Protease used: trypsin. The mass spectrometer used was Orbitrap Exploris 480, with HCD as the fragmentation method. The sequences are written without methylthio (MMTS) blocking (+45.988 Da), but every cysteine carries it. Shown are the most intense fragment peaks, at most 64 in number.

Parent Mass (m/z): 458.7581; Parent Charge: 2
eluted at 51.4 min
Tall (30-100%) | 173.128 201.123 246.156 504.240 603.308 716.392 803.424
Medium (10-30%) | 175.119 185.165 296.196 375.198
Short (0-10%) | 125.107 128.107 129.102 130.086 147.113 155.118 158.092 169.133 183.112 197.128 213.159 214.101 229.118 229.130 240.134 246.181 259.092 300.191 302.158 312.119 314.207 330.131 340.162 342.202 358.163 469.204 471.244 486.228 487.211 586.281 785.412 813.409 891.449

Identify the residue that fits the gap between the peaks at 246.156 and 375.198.
Spacing 129.042 -> glutamate (E), residue mass 129.043.

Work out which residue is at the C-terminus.
Arginine [R].

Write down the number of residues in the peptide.
Its length is 8 residues.

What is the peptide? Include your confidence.
LSIVEEAR
Match confidence: 99%

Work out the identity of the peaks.
y5 603.308; y7 803.424; y6 716.392; y4 504.240; a2 173.128; y2 246.156; b2 201.123; y1 175.119; y3 375.198; int. IV-CO 185.165; b3-H2O 296.196; int. IV 213.159; y7-H2O 785.412; b2-H2O 183.112; y2-NH3 229.130; int. VE 229.118; y1-NH3 158.092; y4-H2O 486.228; y4-NH3 487.211; y5-NH3 586.281; int. VEE 358.163; y5 2+ 302.158; b3 314.207; int. EE 259.092; int. SIV 300.191; int. IVE 342.202; int. EEA-H2O 312.119; int. IVEE 471.244; int. EEA 330.131

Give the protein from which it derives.
40S ribosomal protein S4 (AXG93_2167s1280, A0A176W437), residues 246 to 253.

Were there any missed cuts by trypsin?
No site was missed.

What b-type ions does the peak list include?
b2 and b3.